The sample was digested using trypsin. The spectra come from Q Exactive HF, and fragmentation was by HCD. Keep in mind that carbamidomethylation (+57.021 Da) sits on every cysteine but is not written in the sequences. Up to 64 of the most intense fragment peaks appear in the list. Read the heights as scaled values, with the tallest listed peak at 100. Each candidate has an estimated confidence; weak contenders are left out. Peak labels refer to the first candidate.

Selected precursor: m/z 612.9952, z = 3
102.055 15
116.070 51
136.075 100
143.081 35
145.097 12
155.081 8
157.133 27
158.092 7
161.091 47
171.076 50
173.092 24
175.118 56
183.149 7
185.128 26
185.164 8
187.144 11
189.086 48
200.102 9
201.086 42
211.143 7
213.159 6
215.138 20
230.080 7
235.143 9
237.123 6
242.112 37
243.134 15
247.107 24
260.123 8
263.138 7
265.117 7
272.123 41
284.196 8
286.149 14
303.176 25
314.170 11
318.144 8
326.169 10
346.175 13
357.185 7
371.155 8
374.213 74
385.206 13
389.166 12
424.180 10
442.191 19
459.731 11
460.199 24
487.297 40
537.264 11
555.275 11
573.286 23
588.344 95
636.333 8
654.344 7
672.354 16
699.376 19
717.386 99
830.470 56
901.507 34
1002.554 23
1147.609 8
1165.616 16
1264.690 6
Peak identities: 102.055 -> immonium E, 136.075 -> immonium Y, 145.097 -> internal TA-CO, 155.081 -> internal TA-H2O, 157.133 -> internal AI-CO, 158.092 -> y1-NH3, 161.091 -> a2, 171.076 -> b2-H2O, 173.092 -> internal TA, 175.118 -> y1, 185.128 -> internal AI, 185.164 -> internal IV-CO, 187.144 -> internal TL-CO, 189.086 -> b2, 200.102 -> internal AQ, 201.086 -> internal AE, 213.159 -> internal IV, 215.138 -> internal TL, 235.143 -> internal VY-CO, 237.123 -> internal YT-CO, 242.112 -> b3-H2O, 243.134 -> internal LE, 247.107 -> internal YT-H2O, 260.123 -> b3, 263.138 -> internal VY, 265.117 -> internal YT, 272.123 -> internal AEA, 284.196 -> internal AIV, 286.149 -> y2-NH3, 303.176 -> y2, 314.170 -> internal EAI, 357.185 -> y3-NH3, 371.155 -> b4-H2O, 374.213 -> y3, 385.206 -> internal AEAI, 389.166 -> b4, 442.191 -> b5-H2O, 460.199 -> b5, 487.297 -> y4, 555.275 -> b6-H2O, 573.286 -> b6, 588.344 -> y5, 654.344 -> b7-H2O, 672.354 -> b7, 699.376 -> y6-H2O, 717.386 -> y6, 830.470 -> y7, 901.507 -> y8, 1002.554 -> y9, 1147.609 -> y10-H2O, 1165.616 -> y10, 1264.690 -> y11
Top hit: STAEAIVYTALETLAQR
Estimated probability: 99%
Mods: none
Calculated mass: 1835.9629 Da
Precursor mass error: +0.5 ppm
Bonds covered: 15 of 16
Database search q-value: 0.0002
Precursor neutral mass: 1835.964 Da